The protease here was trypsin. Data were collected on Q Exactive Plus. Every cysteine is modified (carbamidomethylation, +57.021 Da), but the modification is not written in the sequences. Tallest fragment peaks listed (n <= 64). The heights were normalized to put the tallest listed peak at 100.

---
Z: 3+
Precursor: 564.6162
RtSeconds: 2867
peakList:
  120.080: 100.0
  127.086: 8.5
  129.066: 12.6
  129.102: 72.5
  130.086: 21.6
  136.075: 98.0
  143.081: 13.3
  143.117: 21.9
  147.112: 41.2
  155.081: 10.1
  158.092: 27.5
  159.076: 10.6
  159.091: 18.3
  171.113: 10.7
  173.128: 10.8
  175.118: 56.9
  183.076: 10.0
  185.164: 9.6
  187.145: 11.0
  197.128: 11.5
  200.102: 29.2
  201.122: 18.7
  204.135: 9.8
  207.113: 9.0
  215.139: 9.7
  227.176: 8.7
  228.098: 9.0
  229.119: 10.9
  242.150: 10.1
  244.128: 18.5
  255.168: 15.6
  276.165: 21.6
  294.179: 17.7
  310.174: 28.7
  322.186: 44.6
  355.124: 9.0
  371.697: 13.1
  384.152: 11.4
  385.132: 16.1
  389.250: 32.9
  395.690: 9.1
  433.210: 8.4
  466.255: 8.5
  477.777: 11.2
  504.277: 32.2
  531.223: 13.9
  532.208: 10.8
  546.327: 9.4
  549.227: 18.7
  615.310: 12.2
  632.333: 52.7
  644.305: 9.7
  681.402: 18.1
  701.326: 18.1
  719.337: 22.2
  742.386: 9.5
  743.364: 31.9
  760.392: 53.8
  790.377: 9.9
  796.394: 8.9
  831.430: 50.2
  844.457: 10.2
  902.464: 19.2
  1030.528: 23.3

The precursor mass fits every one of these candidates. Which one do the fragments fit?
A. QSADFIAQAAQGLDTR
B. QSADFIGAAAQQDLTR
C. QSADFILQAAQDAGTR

Option B. The b and y ion matches total 7 for A, 12 for B and 4 for C.

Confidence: confident
Fragment annotation: 120.080 -> Imm-F; 129.066 -> internal GA; 143.081 -> internal AA; 143.117 -> internal IG-CO; 158.092 -> y1-NH3+; 159.076 -> internal SA; 171.113 -> internal IG; 175.118 -> y1+; 187.145 -> internal LT-CO; 197.128 -> internal LT-H2O; 200.102 -> internal AQ; 201.122 -> internal DL-CO; 215.139 -> internal LT; 229.119 -> internal DL; 242.150 -> internal IGA; 244.128 -> y4-NH3++; 276.165 -> y2+; 371.697 -> y6-H2O++; 384.152 -> b4-H2O+; 385.132 -> b4-NH3+; 389.250 -> y3+; 433.210 -> internal DFIG; 504.277 -> y4+; 531.223 -> b5-H2O+; 532.208 -> b5-NH3+; 549.227 -> b5+; 615.310 -> y5-NH3+; 632.333 -> y5+; 644.305 -> b6-H2O+; 701.326 -> b7-H2O+; 719.337 -> b7+; 742.386 -> y6-H2O+; 743.364 -> y6-NH3+; 760.392 -> y6+; 790.377 -> b8+; 831.430 -> y7+; 902.464 -> y8+; 1030.528 -> y10+